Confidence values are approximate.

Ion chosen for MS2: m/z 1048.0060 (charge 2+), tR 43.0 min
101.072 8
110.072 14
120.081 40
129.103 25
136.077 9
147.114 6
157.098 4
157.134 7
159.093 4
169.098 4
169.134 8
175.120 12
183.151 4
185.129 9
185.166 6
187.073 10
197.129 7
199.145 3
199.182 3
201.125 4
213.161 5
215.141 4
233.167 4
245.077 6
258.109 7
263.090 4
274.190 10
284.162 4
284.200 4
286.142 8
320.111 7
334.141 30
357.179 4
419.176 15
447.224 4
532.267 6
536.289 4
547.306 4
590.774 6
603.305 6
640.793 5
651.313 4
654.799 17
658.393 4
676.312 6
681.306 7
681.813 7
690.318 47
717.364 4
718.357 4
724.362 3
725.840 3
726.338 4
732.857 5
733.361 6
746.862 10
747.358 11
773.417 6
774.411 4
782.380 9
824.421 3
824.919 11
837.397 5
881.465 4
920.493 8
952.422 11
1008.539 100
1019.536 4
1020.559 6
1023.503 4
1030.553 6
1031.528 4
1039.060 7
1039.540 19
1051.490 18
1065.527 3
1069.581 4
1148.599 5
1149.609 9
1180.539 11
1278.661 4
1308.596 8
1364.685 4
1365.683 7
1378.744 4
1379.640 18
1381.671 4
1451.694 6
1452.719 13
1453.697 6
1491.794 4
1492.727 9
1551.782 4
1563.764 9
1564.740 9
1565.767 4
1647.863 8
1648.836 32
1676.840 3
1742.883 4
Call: GLVHEDWDVEQAIAIVGED [secure]
PTMs: none
Elemental formula: C92H139N23O33
Mass error: +3.3 ppm
Explained intensity: 38%
Backbone bonds with an ion: 13 of 18
Species: Nitratidesulfovibrio vulgaris
Neutral mass: 2093.997 Da
Assigned peaks: immonium Q at 101.072; immonium H at 110.072; immonium W at 159.093; y(2)-H2O+ at 245.077; y(2)+ at 263.090; AIV internal at 284.200; VGE internal at 286.142; y(3)+ at 320.111; VEQ internal at 357.179; y(4)+ at 419.176; y(5)+ at 532.267; b(5)+ at 536.289; b(10)++ at 590.774; y(6)+ at 603.305; b(6)+ at 651.313; b(11)++ at 654.799; b(12)-H2O++ at 681.306; b(12)-NH3++ at 681.813; b(12)++ at 690.318; b(13)++ at 746.862; b(13)++ isotope at 747.358; b(14)++ at 782.380; b(7)+ at 837.397; b(8)+ at 952.422; a(9)+ at 1023.503; b(9)+ at 1051.490; b(10)+ at 1180.539; b(11)+ at 1308.596; b(12)+ at 1379.640; b(13)+ at 1492.727; b(14)+ at 1563.764; a(15)+ at 1648.836; b(15)+ at 1676.840
Apparently also in the isolation window: ADFIPVSSEEVFDIQELR/2 at m/z 1047.53, with y(1)+ at 175.120; b(2)+ at 187.073; b(3)+ at 334.141; b(4)+ at 447.224; y(5)+ at 658.393; y(6)+ at 773.417; y(7)+ at 920.493; y(9)+ at 1148.599; y(11)+ at 1364.685

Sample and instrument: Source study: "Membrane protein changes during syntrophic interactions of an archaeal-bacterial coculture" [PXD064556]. Species in the dataset: Nitratidesulfovibrio vulgaris str. Hildenborough and Methanococcus maripaludis S2. The peptides result from digestion with trypsin. MS/MS on Orbitrap Exploris 480, fragmentation by HCD.